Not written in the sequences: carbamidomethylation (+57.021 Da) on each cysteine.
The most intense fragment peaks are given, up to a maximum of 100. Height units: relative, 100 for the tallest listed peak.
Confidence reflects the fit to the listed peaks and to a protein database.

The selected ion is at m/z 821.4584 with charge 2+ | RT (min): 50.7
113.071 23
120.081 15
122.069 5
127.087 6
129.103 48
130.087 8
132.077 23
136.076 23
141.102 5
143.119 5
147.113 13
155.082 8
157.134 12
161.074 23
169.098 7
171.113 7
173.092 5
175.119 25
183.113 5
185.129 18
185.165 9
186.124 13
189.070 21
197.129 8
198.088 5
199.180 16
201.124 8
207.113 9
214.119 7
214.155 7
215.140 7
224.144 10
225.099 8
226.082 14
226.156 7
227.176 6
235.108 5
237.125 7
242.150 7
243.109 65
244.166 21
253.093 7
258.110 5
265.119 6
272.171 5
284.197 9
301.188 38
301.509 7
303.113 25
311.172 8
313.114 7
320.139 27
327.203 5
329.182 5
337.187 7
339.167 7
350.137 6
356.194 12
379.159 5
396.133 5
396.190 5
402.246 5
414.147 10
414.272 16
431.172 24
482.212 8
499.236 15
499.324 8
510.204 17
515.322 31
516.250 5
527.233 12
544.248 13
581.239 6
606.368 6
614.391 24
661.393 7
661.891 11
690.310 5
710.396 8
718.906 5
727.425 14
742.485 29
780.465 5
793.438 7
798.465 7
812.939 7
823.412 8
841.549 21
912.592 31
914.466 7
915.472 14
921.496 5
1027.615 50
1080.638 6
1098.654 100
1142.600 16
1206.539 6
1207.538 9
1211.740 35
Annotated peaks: y1+ +K (147.113) | y2+ +P (244.166) | y3+ +G (301.188) | y4+ +L (414.272) | y5+ +T (515.322) | y6+ +V (614.391) | y7+ +K (742.485) | y8+ +V (841.549) | y9+ +A (912.592) | y10+ +D (1027.615) | y11+ +A (1098.654) | y12+ +L (1211.740) | y12++ (606.368) | y14++ +NQ (727.425) | b2+ +GM (189.070) | b3+ +N (303.113) | b4+ +Q (431.172) | y1-H2O+ (129.103) | y1-NH3+ (130.087) | y2-H2O+ (226.156) | y11-H2O+ (1080.638) | y13-H2O++ (661.393) | y13-NH3++ (661.891) | y14-NH3++ (718.906) | b4-NH3+ (414.147) | b5-NH3+ (527.233) | a2+ (161.074) | parent-NH3++ (812.939) | GP-CO internal (127.087) | AV-CO internal (143.119) | GP internal (155.082) | LA-CO internal (157.134) | AV internal (171.113) | VT-H2O internal (183.113) | LA internal (185.129) | TL-H2O internal (197.129) | VT internal (201.124) | QL-CO internal (214.155) | TL internal (215.140) | QL internal (242.150) | NQ internal (243.109) | ADA internal (258.110) | NQL internal (356.194)
Proposed peptide: GMNQLADAVKVTLGPK
Certainty: almost certain
Next best: -
Theoretical neutral mass: 1640.8920 Da; Mass error: +6.3 ppm; Intensity explained: 60%; Cleavages seen: 14 of 15; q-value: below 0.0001; Protein's organism: Streptomyces peucetius; Residues the ladder does not order: G1-M2

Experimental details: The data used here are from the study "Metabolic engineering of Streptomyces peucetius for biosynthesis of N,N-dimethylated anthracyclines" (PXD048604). The analysed material came from Streptomyces peucetius subsp. caesius. The proteins were cleaved with trypsin. Acquisition details: instrument Q Exactive HF, fragmentation HCD.